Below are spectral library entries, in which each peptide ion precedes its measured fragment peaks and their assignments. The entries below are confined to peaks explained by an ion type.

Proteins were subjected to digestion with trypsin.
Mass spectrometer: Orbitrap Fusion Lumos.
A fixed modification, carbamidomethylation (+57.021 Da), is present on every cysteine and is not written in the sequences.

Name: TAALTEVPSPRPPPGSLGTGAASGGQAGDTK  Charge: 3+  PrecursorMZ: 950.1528
<pre>
129.102=0.050 [y1-H2O]
145.097=0.065 [a2]
147.113=0.024 [y1]
157.134=0.012 [internal-AL-CO]
173.092=0.154 [b2]
185.092=0.013 [internal-PS]
185.129=0.018 [internal-AL]
197.128=0.018 [internal-VP]
213.087=0.013 [internal-TE-H2O]
215.139=0.018 [internal-LT]
226.119=0.013 [b3-H2O]
230.150=0.016 [y2-H2O]
231.097=0.041 [internal-TE]
244.129=0.223 [b3]
248.160=0.131 [y2]
254.161=0.041 [internal-PR]
268.165=0.033 [internal-ALT-H2O]
286.175=0.017 [internal-ALT]
326.170=0.015 [internal-EVP]
329.218=0.030 [a4]
330.166=0.024 [internal-TEV]
339.204=0.017 [b4-H2O]
345.179=0.025 [y3-H2O]
357.213=0.051 [b4]
402.201=0.013 [y4-H2O]
415.217=0.021 [internal-ALTE]
420.209=0.079 [y4]
438.249=0.056 [internal-PSPR]
440.249=0.034 [b5-H2O]
458.261=0.015 [b5]
473.235=0.016 [y5-H2O]
474.222=0.025 [y5-NH3]
491.244=0.076 [y5]
569.292=0.083 [b6-H2O]
587.307=0.030 [b6]
668.359=0.046 [b7-H2O]
676.324=0.031 [y7]
686.369=0.017 [b7]
733.349=0.069 [y8]
814.902=0.015 [y19++]
820.381=0.091 [y9]
891.413=0.072 [y10]
962.444=0.019 [y11]
990.003=0.044 [y22++]
1019.471=0.059 [y12]
1033.522=0.017 [y23++]
1123.057=0.013 [y25-NH3++]
1123.602=0.031 [b11]
1177.547=0.050 [y14]
1238.115=0.018 [y27-NH3++]
1303.155=0.015 [y28++]
1725.842=0.083 [y20]
2145.062=0.154 [y24-H2O]
2163.071=1.000 [y24]
2262.135=0.158 [y25]
2391.176=0.086 [y26]
2492.240=0.153 [y27]
</pre>
Chance of being right: 0.99

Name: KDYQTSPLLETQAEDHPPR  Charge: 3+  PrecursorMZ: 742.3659
<pre>
101.071=0.068 [Imm-Q]
102.055=0.075 [Imm-E]
110.071=0.135 [Imm-H]
136.075=0.122 [Imm-Y]
175.119=0.171 [y1]
226.118=0.117 [b2-H2O]
227.101=0.084 [b2-NH3]
244.129=0.057 [b2]
253.645=0.090 [y4++]
268.128=0.086 [b4++]
272.172=0.091 [y2]
298.177=0.062 [internal-SPL]
352.200=0.096 [y3-NH3]
369.223=0.842 [y3]
506.282=1.000 [y4]
590.270=0.049 [y10++]
621.305=0.083 [y5]
705.325=0.112 [b6-H2O]
723.323=0.179 [b6]
750.359=0.204 [y6]
795.403=0.056 [y14++]
803.357=0.049 [b7-NH3]
821.390=0.537 [y7]
916.444=0.073 [b8-NH3]
933.461=0.368 [b8]
949.458=0.182 [y8]
1046.550=0.109 [b9]
1050.495=0.776 [y9]
1179.538=0.265 [y10]
1292.619=0.141 [y11]
1502.759=0.307 [y13]
</pre>
Chance of being right: 0.99

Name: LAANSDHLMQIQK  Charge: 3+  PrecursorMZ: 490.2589
<pre>
101.071=0.184 [Imm-Q]
110.071=0.148 [Imm-H]
115.086=0.074 [internal-AA-CO]
129.102=0.406 [y1-H2O]
130.086=0.269 [y1-NH3]
143.081=0.083 [internal-AA]
147.113=0.406 [y1]
157.133=0.931 [a2]
185.128=0.501 [b2]
186.086=0.126 [internal-AN]
242.149=0.215 [internal-QI]
251.150=0.140 [internal-HL]
257.161=0.230 [y2-H2O]
258.144=0.496 [y2-NH3]
275.171=0.274 [y2]
373.191=0.076 [internal-LMQ]
388.255=0.207 [y3]
454.169=0.052 [internal-NSDH]
484.248=0.094 [precursor-H2O+++]
499.287=0.157 [y4-NH3]
516.313=0.147 [y4]
598.296=0.175 [y10-H2O++]
647.352=0.253 [y5]
681.331=0.086 [a7]
709.326=0.209 [b7]
760.436=0.199 [y6]
897.502=0.158 [y7]
1012.514=0.077 [y8]
1063.499=0.068 [b10-H2O]
1081.507=0.246 [b10]
1099.563=0.349 [y9]
1196.573=0.210 [y10-NH3]
1213.592=0.450 [y10]
1267.619=0.244 [y11-NH3]
1284.633=0.978 [y11]
1338.655=0.219 [y12-NH3]
1355.671=1.000 [y12]
</pre>
Chance of being right: 0.99

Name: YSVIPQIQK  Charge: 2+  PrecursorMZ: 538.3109
<pre>
101.070=0.027 [Imm-Q]
129.102=0.060 [y1-H2O]
130.086=0.044 [y1-NH3]
136.076=0.365 [Imm-Y]
147.113=0.089 [y1]
159.112=0.014 [internal-SV-CO]
185.165=0.047 [internal-VI-CO]
187.108=0.018 [internal-SV]
213.160=0.016 [internal-VI]
223.107=0.154 [a2]
226.118=0.124 [internal-PQ]
233.092=0.114 [b2-H2O]
242.149=0.033 [internal-QI]
251.102=0.165 [b2]
257.159=0.027 [y2-H2O]
258.144=0.032 [y2-NH3]
275.171=0.054 [y2]
332.160=0.347 [b3-H2O]
339.202=0.132 [internal-IPQ]
350.169=0.060 [b3]
363.729=0.010 [y6++]
388.255=0.128 [y3]
467.261=0.086 [internal-PQIQ]
499.288=0.018 [y4-NH3]
516.312=0.020 [y4]
596.344=0.023 [y5-NH3]
613.366=1.000 [y5]
726.450=0.209 [y6]
825.520=0.130 [y7]
912.549=0.131 [y8]
</pre>
Chance of being right: 0.99